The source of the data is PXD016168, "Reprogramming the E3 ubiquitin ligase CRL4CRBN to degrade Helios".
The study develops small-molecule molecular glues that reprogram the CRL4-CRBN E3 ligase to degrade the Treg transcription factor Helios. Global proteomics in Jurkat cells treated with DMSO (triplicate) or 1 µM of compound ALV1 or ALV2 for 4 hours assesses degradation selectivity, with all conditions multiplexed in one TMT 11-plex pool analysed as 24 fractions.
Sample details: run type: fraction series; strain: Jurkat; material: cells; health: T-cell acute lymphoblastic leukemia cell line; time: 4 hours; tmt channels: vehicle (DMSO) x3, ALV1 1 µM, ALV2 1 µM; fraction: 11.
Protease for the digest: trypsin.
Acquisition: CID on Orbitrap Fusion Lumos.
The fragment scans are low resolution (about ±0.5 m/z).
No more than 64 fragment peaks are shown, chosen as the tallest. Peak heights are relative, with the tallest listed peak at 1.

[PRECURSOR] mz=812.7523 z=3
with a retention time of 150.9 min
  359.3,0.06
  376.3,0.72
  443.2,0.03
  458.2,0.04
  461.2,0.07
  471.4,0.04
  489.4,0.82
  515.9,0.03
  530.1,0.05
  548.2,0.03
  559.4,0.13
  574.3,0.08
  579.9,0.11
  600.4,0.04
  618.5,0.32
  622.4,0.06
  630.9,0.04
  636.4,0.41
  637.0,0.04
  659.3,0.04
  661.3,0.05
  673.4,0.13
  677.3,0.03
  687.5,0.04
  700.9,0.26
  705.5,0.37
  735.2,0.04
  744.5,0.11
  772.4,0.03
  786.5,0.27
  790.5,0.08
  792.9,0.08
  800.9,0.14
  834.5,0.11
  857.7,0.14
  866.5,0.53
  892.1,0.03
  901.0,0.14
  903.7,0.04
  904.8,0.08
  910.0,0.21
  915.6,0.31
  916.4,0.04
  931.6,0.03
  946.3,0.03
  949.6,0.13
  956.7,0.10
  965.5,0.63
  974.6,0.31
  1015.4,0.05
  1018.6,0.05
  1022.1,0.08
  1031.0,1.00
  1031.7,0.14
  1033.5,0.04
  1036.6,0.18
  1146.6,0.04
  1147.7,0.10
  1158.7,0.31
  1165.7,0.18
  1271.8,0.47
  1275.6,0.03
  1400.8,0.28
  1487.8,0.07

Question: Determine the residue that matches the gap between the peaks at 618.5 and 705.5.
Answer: The distance between the peaks is 87.0, which fits the residue mass of serine (S), 87.0.

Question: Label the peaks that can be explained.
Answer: 359.3 (b1); 376.3 (y1); 471.4 (y2-H2O); 489.4 (y2); 559.4 (b3); 574.3 (y8-H2O^2); 579.9 (b8^2); 600.4 (y3-H2O); 618.5 (y3); 630.9 (y9-H2O^2); 636.4 (b9^2); 673.4 (b4); 687.5 (y4-H2O); 700.9 (b10^2); 705.5 (y4); 744.5 (b11^2); 786.5 (b5); 792.9 (b12-H2O^2); 834.5 (y5); 857.7 (b13-H2O^2); 866.5 (b13^2); 901.0 (b14-H2O^2); 910.0 (b14^2); 915.6 (b6); 916.4 (b6 iso1); 931.6 (y6-H2O); 949.6 (y6); 965.5 (b15-H2O^2); 974.6 (b15^2); 1018.6 (y7-H2O); 1022.1 (b16-H2O^2); 1031.0 (b16^2); 1036.6 (y7); 1147.7 (y8-H2O); 1158.7 (b8); 1165.7 (y8); 1271.8 (b9); 1400.8 (b10); 1487.8 (b11)

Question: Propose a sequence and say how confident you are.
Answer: (+229.16)-ESLNLEDQIESDESELK(+229.16)
Confidence: 99%